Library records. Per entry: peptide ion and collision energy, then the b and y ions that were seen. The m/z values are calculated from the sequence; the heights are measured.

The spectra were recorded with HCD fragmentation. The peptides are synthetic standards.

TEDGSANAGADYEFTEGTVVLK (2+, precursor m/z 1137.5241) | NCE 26
147.113 <0.050> y1, 260.197 <0.231> y2, 359.265 <0.196> y3, 561.215 <0.073> b6, 616.403 <0.105> y6, 745.445 <0.101> y7, 746.295 <0.231> b8, 846.493 <0.212> y8,
989.381 <0.065> b11, 993.562 <0.272> y9, 1122.604 <0.216> y10, 1285.667 <0.296> y11, 1400.694 <0.435> y12, 1471.731 <0.214> y13, 1528.753 <1.000> y14, 1599.790 <0.339> y15,
1713.833 <0.293> y16, 1784.870 <0.075> y17

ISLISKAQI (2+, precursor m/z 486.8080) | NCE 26
132.102 <0.096> y1, 201.123 <0.707> b2, 260.160 <0.037> y2, 314.207 <0.238> b3, 330.208 <0.024> y6 2+, 331.198 <0.040> y3, 386.750 <0.160> y7 2+, 421.261 <0.052> b8 2+,
427.292 <0.066> b4, 430.266 <0.039> y8 2+, 459.293 <0.130> y4, 546.325 <1.000> y5, 659.409 <0.747> y6, 713.456 <0.032> b7, 772.493 <0.603> y7, 841.514 <0.118> b8,
859.525 <0.579> y8

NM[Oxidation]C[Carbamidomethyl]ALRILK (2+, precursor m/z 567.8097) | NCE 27
147.113 <0.617> y1, 260.197 <0.322> y2, 262.086 <0.569> b2, 373.281 <0.109> y3, 381.673 <0.529> b6 2+, 422.116 <0.104> b3, 437.271 <0.102> y7 2+, 438.215 <0.653> b7 2+,
493.153 <0.100> b4, 494.757 <0.163> b8 2+, 510.788 <0.597> y8 2+, 529.382 <0.303> y4, 606.237 <0.043> b5, 642.466 <0.222> y5, 713.503 <0.370> y6, 762.339 <0.193> b6,
873.534 <1.000> y7, 875.423 <0.396> b7, 988.507 <0.528> b8, 1020.569 <0.015> y8

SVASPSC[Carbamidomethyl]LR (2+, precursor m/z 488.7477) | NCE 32
175.119 <0.107> y1, 187.108 <0.513> b2, 258.145 <0.162> b3, 268.136 <0.005> y4 2+, 288.203 <0.019> y2, 316.663 <0.302> y5 2+, 345.177 <0.028> b4, 360.179 <0.040> y6 2+,
448.234 <0.036> y3, 535.266 <0.081> y4, 632.318 <0.630> y5, 719.350 <0.354> y6, 790.388 <1.000> y7

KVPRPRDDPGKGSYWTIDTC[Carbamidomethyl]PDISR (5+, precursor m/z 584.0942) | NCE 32
175.119 <0.186> y1, 228.171 <0.012> b2, 262.151 <0.083> y2, 294.161 <0.376> y5 2+, 322.182 <0.015> b8 3+, 325.223 <0.007> b3, 374.176 <0.037> y6 2+, 375.235 <0.281> y3,
425.256 <0.031> b7 2+, 482.770 <0.510> b8 2+, 490.262 <0.196> y4, 531.296 <0.010> b9 2+, 559.807 <0.012> b10 2+, 580.637 <0.048> b15 3+, 587.315 <1.000> y5, 614.320 <0.155> b16 3+,
623.854 <0.014> b11 2+, 652.015 <0.032> b17 3+, 652.365 <0.049> b12 2+, 690.357 <0.207> b18 3+, 695.881 <0.012> b13 2+, 724.039 <0.030> b19 3+, 747.345 <0.043> y6, 777.413 <0.047> b14 2+,
870.452 <0.031> b15 2+, 920.976 <0.033> b16 2+, 964.532 <0.049> b8, 977.518 <0.019> b17 2+, 1035.032 <0.022> b18 2+

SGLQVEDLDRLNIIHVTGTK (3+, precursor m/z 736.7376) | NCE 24
145.061 <0.022> b2, 147.113 <0.027> y1, 248.160 <0.007> y2, 258.145 <0.245> b3, 305.182 <0.014> y3, 321.682 <0.030> y6 2+, 378.224 <0.032> y7 2+, 386.203 <0.309> b4,
406.230 <0.056> y4, 434.766 <0.015> y8 2+, 485.272 <0.196> b5, 491.788 <0.020> y9 2+, 505.298 <0.047> y5, 548.330 <0.010> y10 2+, 557.280 <0.054> b10 2+, 613.822 <0.031> b11 2+,
614.314 <0.055> b6, 626.380 <0.087> y11 2+, 642.357 <0.135> y6, 670.844 <0.119> b12 2+, 683.894 <0.074> y12 2+, 727.386 <0.123> b13 2+, 729.341 <0.023> b7, 740.436 <0.099> y13 2+,
755.441 <0.132> y7, 783.928 <0.016> b14 2+, 797.949 <0.236> y14 2+, 842.425 <0.012> b8, 852.457 <0.041> b15 2+, 862.471 <0.966> y15 2+, 868.525 <0.042> y8, 901.992 <0.022> b16 2+,
912.005 <1.000> y16 2+, 952.515 <0.014> b17 2+, 957.452 <0.013> b9, 976.034 <0.473> y17 2+, 981.026 <0.011> b18 2+, 982.568 <0.116> y9, 1031.550 <0.026> b19 2+, 1032.576 <0.031> y18 2+,
1095.652 <0.008> y10, 1226.638 <0.008> b11, 1340.680 <0.010> b12, 1453.765 <0.014> b13, 1566.849 <0.009> b14

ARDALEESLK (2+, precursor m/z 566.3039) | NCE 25
147.113 <0.809> y1, 228.146 <0.123> b2, 260.197 <0.257> y2, 328.672 <0.016> b6 2+, 343.172 <0.165> b3, 347.229 <0.539> y3, 393.193 <0.087> b7 2+, 414.210 <0.035> b4,
436.709 <0.128> b8 2+, 476.271 <0.382> y4, 493.251 <0.032> b9 2+, 527.294 <0.125> b5, 605.314 <0.114> y5, 656.336 <0.499> b6, 718.398 <0.045> y6, 785.379 <0.589> b7,
789.435 <0.134> y7, 872.411 <0.619> b8, 904.462 <0.258> y8, 985.495 <1.000> b9

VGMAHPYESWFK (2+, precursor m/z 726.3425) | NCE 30
147.113 <0.226> y1, 288.138 <0.130> b3, 294.181 <0.211> y2, 359.175 <0.050> b4, 496.234 <0.433> b5, 547.259 <0.164> y8 2+, 567.293 <0.073> y4, 648.298 <0.065> y10 2+,
676.808 <0.076> y11 2+, 859.398 <0.043> y6, 885.392 <0.068> b8, 956.451 <1.000> y7, 972.424 <0.132> b9, 1093.510 <0.135> y8, 1158.504 <0.074> b10

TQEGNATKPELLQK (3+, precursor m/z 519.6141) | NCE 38
147.113 <1.000> y1, 230.114 <0.503> b2, 275.171 <0.240> y2, 364.221 <0.200> y6 2+, 388.255 <0.128> y3, 501.340 <0.148> y4, 599.843 <0.095> y11 2+, 664.364 <0.239> y12 2+,
727.435 <0.748> y6, 855.530 <0.137> y7